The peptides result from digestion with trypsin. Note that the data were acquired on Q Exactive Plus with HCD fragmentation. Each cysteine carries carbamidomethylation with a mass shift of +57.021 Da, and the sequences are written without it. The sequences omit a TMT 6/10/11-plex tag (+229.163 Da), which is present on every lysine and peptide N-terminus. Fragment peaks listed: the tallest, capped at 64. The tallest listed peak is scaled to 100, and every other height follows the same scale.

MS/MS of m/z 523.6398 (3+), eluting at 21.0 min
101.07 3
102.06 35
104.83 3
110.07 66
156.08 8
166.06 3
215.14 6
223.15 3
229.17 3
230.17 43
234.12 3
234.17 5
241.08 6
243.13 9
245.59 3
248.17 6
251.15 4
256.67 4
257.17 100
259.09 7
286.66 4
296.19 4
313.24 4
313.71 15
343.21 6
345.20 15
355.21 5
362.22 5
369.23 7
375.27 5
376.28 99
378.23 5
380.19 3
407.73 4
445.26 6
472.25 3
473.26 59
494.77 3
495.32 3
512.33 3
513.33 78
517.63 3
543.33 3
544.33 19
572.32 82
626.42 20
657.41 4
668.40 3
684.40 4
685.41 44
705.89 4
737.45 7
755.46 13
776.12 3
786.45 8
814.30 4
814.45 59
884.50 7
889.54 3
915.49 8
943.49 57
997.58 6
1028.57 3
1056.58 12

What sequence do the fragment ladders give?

The precursor ion (m/z 523.6398, charge 3+) has a neutral mass of 1567.898 Da.

y ions, from the C-terminus, starting at water plus a proton (19.018):
y1 376.28: +357.26 = K(+229.16)
y2 513.33: +137.05 = H
y3 626.42: +113.09 = L/I
y4 755.46: +129.04 = E
y5 884.50: +129.04 = E
y6 997.58: +113.08 = L/I
The whole peptide (MH+) lies 571.32 above the last y ion, matching maybe R + W, after taking off the terminal +229.16; order not shown

The b series is read from the N-terminus and starts from a proton (1.007):
b1 345.20: +344.19 = D with the terminal +229.16
b2 473.26: +128.06 = Q
b3 572.32: +99.06 = V
b4 685.41: +113.09 = L/I
b5 814.45: +129.04 = E
b6 943.49: +129.04 = E
b7 1056.58: +113.09 = L/I
Delta mass, final b ion to full peptide (MH+ minus water): 494.31 = maybe H + K(+229.16); order not shown

Peptide: DQVLEELHK | calculated mass: 1567.898 Da. The mass differences alone cannot distinguish L from I.

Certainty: 0.99
Fragment annotation:
ion	m/z
y1 +K	376.28
y2 +H	513.33
y2 2+	257.17
y3 +L	626.42
y3 2+	313.71
y4 +E	755.46
y4 2+	378.23
y5 +E	884.50
y6 +L	997.58
b1 +D	345.20
b2 +Q	473.26
b3 +V	572.32
b4 +L	685.41
b5 +E	814.45
b6 +E	943.49
b7 +L	1056.58
y2-H2O	495.32
y4-H2O	737.45
y4-H2O 2+	369.23
a2	445.26
a3	544.33
a4	657.41
a5	786.45
a6	915.49
a7	1028.57
parent-H2O 3+	517.63
internal-LE-CO	215.14
internal-LH-CO	223.15
internal-EE-H2O	241.08
internal-LE	243.13
internal-LH	251.15
internal-EE	259.09
internal-ELH	380.19
immonium Q	101.07
immonium E	102.06
immonium H	110.07
cleaved tag	230.17